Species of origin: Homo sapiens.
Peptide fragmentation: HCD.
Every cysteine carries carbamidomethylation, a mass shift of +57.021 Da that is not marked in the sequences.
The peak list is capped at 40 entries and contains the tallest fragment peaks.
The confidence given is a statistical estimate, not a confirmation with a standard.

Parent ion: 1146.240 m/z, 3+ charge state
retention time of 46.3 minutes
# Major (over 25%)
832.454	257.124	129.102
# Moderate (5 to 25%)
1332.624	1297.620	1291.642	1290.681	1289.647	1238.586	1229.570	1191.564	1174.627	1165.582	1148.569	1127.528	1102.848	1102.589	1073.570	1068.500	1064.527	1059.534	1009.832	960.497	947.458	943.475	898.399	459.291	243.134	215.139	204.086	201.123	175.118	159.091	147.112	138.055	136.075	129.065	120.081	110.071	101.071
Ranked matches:
  GAQVSVVHPNLWEEVTDGDLDTLQPFENVVK isolated at M+1, probable
Formula: C153H235N39O51 | Explained intensity: 47% | From protein: Retroviral-like aspartic protease 1 (ASPRV1, Q53RT3) | Protein positions: 214-244 | Taxon: Homo sapiens
Peak annotations:
147.11 y1
459.29 y4
832.45 y7
129.07 b2
257.12 b3
1102.59 b11
129.10 y1-H2O
101.07 a2
201.12 int. VT
215.14 int. TL
110.07 immonium H
120.08 immonium F
159.09 immonium W